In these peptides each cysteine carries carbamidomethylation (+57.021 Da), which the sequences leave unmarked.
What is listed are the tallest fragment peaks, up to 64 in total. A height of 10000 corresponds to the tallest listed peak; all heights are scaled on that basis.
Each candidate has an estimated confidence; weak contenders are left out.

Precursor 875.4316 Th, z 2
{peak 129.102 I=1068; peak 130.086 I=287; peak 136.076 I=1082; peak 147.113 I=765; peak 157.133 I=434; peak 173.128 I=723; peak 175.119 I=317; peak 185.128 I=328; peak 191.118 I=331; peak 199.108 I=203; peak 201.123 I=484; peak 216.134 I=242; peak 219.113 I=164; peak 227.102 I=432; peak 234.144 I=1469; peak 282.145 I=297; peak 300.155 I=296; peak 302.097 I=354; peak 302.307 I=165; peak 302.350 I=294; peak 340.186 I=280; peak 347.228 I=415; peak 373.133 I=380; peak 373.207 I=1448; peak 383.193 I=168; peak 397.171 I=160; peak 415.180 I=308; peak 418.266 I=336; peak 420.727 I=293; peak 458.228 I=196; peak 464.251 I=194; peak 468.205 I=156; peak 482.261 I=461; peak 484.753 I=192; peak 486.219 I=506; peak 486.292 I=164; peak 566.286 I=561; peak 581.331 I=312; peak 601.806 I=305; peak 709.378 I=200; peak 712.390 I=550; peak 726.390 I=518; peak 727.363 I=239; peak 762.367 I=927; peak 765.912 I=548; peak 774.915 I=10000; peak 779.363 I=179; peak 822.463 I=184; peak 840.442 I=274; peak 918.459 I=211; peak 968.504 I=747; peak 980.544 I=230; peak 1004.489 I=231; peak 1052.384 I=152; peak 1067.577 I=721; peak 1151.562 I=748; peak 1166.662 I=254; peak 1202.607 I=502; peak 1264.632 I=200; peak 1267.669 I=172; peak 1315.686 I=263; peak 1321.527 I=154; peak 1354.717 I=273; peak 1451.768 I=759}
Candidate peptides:
#1 ALDDAIFEYPEIPEK | 0.99
Mods: none
Calculated mass: 1748.8509 Da
Precursor error: -1.3 ppm
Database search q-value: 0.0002
Protein's organism: Giardia duodenalis
Observed mass: 1748.849 Da
Assignments: y3 at 373.207, imm(Y) at 136.076, y1-H2O at 129.102, y1 at 147.113, y9 at 1151.562, y6 at 712.390, b5 at 486.219, a2 at 157.133, int. DDA at 302.097, b2 at 185.128, b4 at 415.180, b3-H2O at 282.145, b3 at 300.155, y1-NH3 at 130.086, int. PEI at 340.186, y8 at 1004.489, y10 at 1264.632, y4 at 486.292, b4-H2O at 397.171, b5-H2O at 468.205

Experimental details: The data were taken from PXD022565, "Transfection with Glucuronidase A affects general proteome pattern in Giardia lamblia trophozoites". In terms of species, the sample is from Giardia duodenalis assemblage B. The proteins underwent trypsin digestion. Which instrument and fragmentation? Q Exactive HF and HCD.